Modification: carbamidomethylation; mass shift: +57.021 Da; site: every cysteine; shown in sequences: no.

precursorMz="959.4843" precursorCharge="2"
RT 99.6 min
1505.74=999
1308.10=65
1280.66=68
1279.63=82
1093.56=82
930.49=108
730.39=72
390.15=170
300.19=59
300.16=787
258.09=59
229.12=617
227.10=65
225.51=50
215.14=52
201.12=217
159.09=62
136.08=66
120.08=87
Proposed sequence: DIAIPEWYSLAQNELR
Confidence: probable, 90%
Molecular formula: C87H132N22O27; Calculated monoisotopic mass: 1916.9632 Da; Mass error: -4.8 ppm; Share of listed intensity explained: 84%; Cleavages seen: 7 of 15; From protein: L-arabinokinase (A0A3Q7H8W1); Residues: 408-423; Measured neutral mass: 1916.954 Da; Residues whose order the peaks leave open: D1-I2, P5-E6, S9-L10, A11-R16
Peak assignments: 136.08: imm Y, 159.09: imm W, 201.12: a2, 227.10: int(PE), 229.12: b2, 300.16: b3, 730.39: y6, 930.49: y8, 1093.56: y9, 1279.63: y10, 1505.74: y12

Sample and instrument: The sample was obtained from Solanum lycopersicum. Sample details: strain: Micro-Tom; material: stamens from 10 mm floral buds. The digest was prepared with trypsin. Instrument of acquisition: Q Exactive.